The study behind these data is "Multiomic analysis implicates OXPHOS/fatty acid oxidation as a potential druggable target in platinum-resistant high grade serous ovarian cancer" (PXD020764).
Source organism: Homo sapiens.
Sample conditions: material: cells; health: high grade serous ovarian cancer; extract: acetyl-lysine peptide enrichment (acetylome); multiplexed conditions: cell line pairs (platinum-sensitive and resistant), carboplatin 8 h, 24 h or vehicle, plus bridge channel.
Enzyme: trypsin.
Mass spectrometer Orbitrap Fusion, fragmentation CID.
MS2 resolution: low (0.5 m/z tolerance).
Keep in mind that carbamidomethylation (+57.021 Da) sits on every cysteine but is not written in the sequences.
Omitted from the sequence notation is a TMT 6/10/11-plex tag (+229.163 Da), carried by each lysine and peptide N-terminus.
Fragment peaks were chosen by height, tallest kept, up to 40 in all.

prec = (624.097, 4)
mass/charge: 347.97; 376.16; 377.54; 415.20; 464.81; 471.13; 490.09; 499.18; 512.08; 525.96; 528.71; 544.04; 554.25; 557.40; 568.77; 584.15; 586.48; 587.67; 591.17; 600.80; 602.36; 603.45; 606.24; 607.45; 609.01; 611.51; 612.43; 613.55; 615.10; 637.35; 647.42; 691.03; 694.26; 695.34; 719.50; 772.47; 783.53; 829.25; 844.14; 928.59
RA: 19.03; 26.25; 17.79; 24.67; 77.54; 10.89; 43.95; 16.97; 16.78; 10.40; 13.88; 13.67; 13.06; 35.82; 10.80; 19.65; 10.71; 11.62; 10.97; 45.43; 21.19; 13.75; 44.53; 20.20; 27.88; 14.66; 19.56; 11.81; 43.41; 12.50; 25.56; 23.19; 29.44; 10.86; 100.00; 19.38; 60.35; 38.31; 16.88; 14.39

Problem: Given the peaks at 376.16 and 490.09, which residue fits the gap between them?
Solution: The gap comes to 113.93. The residue that fits is asparagine (N), residue mass 114.04.

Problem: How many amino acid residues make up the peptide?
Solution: 20 residues long.

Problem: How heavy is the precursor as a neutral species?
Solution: (m/z − 1.00728) × 4 = 2492.359 Da.

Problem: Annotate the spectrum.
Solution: 376.16 = y1 +K | 490.09 = y2 +N | 637.35 = y3 +F | 694.26 = y4 +G | 525.96 = y7^2 +GWL | 647.42 = y9^2 +GW | 691.03 = y10^2 +S | 719.50 = y11^2 +G | 783.53 = y12^2 +Q | 772.47 = b6 | 829.25 = b7 +G | 928.59 = b8 +V | 464.81 = b8^2 | 557.40 = b10^2 +QG | 600.80 = b11^2 +S | 844.14 = b15^2 | 695.34 = y4 M+1

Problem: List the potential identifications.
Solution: LTAASVGVQGSGWGWLGFNK
Confidence: 99%
Close rivals: none found

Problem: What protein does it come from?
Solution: Superoxide dismutase [Mn], mitochondrial (SOD2, P04179), residues 135 to 154.

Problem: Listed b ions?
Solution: b6, b7, b8, b10, b11 and b15.

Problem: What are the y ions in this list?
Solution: y1, y2, y3, y4, y7, y9, y10, y11 and y12.